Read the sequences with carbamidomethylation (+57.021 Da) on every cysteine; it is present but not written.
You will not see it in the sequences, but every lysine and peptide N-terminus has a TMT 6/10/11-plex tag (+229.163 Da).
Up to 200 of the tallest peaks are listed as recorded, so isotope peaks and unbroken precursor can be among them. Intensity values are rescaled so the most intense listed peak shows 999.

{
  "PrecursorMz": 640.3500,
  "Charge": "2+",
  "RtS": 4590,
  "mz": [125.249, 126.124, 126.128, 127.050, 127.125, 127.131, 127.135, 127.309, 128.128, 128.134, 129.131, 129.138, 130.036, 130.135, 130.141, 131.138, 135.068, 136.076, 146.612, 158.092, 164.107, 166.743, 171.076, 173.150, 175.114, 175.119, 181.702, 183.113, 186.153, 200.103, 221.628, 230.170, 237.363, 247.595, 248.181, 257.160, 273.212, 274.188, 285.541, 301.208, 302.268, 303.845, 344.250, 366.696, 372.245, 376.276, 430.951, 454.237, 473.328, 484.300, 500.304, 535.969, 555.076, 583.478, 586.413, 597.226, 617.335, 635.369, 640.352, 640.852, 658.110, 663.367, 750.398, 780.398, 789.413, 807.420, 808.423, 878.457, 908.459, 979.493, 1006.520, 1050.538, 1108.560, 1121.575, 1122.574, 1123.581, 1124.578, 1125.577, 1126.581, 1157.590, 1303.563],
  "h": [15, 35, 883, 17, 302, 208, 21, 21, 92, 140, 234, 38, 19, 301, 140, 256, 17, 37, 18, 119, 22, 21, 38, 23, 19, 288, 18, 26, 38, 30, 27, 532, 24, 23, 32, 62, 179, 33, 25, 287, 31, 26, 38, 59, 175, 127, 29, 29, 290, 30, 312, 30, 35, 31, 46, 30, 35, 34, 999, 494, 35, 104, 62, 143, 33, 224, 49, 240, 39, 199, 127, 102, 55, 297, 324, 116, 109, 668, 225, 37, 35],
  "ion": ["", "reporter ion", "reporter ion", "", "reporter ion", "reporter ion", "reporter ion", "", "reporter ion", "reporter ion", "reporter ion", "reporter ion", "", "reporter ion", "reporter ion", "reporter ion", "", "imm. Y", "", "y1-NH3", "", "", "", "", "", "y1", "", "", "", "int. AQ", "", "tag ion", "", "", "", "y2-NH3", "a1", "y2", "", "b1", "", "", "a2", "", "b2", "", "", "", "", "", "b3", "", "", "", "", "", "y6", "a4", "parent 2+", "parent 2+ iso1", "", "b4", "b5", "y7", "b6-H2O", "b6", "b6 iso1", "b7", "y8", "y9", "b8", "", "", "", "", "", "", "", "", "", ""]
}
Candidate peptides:
  AAQYSGAQVR	secure
PTMs: only the fixed ones; Theoretical neutral mass: 1278.6883 Da; Precursor error: -2.3 ppm; Matched intensity: 70%; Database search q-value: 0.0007; Taxon: Homo sapiens; Observed mass: 1278.685 Da

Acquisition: The sample originates from Homo sapiens. Conditions of this sample: material: lung tissue; clinical group: never-smoker lung adenocarcinoma without EGFR or ALK alteration; extract: tryptic peptides, high-pH reversed-phase fraction, global proteome; fraction: 6. Cleaved with trypsin. Fragmentation by HCD; spectra measured on Q Exactive.